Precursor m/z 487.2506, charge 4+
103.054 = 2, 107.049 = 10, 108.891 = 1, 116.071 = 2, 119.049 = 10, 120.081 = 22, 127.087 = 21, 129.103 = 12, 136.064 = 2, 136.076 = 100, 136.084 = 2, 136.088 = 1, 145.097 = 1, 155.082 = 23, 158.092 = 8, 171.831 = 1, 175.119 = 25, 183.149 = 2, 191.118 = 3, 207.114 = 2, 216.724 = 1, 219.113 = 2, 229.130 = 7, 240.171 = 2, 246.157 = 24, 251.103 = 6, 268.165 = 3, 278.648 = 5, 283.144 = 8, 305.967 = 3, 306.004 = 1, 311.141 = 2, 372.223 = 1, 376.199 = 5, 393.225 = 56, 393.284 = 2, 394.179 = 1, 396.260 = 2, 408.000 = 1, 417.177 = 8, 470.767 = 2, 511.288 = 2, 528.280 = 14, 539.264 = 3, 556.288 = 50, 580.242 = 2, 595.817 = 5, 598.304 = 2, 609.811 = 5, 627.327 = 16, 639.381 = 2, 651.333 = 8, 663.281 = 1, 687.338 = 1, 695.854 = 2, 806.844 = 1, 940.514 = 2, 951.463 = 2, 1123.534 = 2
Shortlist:
1. GPLKDKPGFDYTAYFAR, almost certain
Error: -0.1 ppm
Matched intensity: 85%
Bond coverage: 13 of 16
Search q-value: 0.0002
Source protein: (R)-2-hydroxy-4-methylpentanoate CoA-transferase (hadA, Q5U921)
Protein's organism: Clostridioides difficile
Precursor neutral mass: 1944.973 Da
Order taken from the database: G1-P2, P7-F9
Fragment annotation: y1 (175.119) | y2 (246.157) | y3 (393.225) | y4 (556.288) | y4++ (278.648) | y5 (627.327) | b2 (155.082) | b3 (268.165) | b4 (396.260) | b5 (511.288) | b6 (639.381) | b9++ (470.767) | b10++ (528.280) | b11++ (609.811) | b13++ (695.854) | y1-NH3 (158.092) | y2-NH3 (229.130) | y3-NH3 (376.199) | y4-NH3 (539.264) | b12-H2O++ (651.333) | b13-NH3++ (687.338) | a2 (127.087) | a3 (240.171) | FA-CO internal (191.118) | FA internal (219.113) | YF-CO internal (283.144) | YF internal (311.141) | KDK internal (372.223) | PGFD internal (417.177) | PGFDY internal (580.242) | imm F (120.081) | imm Y (136.076)

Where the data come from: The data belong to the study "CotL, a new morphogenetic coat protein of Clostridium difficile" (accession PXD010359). The specimen is from Clostridioides difficile 630. Recorded for this sample: strain: 630; material: spores; extract: total spore proteins, urea 8 M. For digestion, trypsin was used. The spectra come from Q Exactive HF, and fragmentation was by HCD.